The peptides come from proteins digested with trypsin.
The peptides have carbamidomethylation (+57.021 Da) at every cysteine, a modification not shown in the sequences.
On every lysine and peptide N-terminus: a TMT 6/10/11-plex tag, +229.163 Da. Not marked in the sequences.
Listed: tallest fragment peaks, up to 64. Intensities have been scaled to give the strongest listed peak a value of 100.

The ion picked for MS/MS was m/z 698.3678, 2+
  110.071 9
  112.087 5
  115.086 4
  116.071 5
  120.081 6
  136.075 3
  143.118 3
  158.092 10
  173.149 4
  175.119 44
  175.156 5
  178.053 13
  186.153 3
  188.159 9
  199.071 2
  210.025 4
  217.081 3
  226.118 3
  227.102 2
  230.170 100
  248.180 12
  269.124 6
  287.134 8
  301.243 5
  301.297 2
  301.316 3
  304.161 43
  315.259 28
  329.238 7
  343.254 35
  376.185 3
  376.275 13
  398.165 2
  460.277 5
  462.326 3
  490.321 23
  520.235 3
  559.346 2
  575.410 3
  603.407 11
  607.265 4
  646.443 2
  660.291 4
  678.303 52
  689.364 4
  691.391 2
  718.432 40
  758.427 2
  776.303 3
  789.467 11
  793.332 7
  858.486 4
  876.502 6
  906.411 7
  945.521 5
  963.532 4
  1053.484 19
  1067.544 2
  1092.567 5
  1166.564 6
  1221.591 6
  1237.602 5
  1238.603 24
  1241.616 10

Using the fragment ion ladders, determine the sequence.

The precursor at m/z 698.3678, charge 2+, has a neutral mass of 1394.721 Da.

y series read C-terminus first; origin at water plus a proton (19.018):
y1 175.119: +156.101 = R
y2 304.161: +129.042 = E
y4 520.235: +216.074 = a gap, perhaps D + T, or E + S
y5 607.265: +87.030 = S
y6 678.303: +71.038 = A
y7 793.332: +115.029 = D
y8 906.411: +113.079 = L/I
y9 1053.484: +147.073 = F
How far from the last y ion to MH+? 342.24 = L/I with the terminal +229.16

Beginning at a proton (1.007), read the b ions from the N-terminus:
b1 343.254: +342.247 = L/I with the terminal +229.16
b2 490.321: +147.067 = F
b3 603.407: +113.086 = L/I
b4 718.432: +115.025 = D
b5 789.467: +71.035 = A
b6 876.502: +87.035 = S
b7 963.532: +87.030 = S
b8 1092.567: +129.035 = E
The gap from the last b ion to the whole peptide (MH+, less water) is 285.15, which corresponds to a gap, perhaps E + R, or V + W

For the matched peptide, IFLDASSEER, the calculated mass is 1394.724 Da. The mass differences alone cannot distinguish L from I.

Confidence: very strong, 99%
Annotated peaks:
175.119: y1+
304.161: y2+
520.235: y4+
607.265: y5+
678.303: y6+
793.332: y7+
906.411: y8+
1053.484: y9+
343.254: b1+
490.321: b2+
603.407: b3+
718.432: b4+
789.467: b5+
876.502: b6+
963.532: b7+
1092.567: b8+
158.092: y1-NH3+
287.134: y2-NH3+
660.291: y6-H2O+
776.303: y7-NH3+
858.486: b6-H2O+
945.521: b7-H2O+
315.259: a1+
462.326: a2+
575.410: a3+
689.364: prec-H2O++
199.071: SE-H2O internal
217.081: SE internal
376.185: FLD internal
112.087: immonium R-NH3
120.081: immonium F
230.170: cleaved tag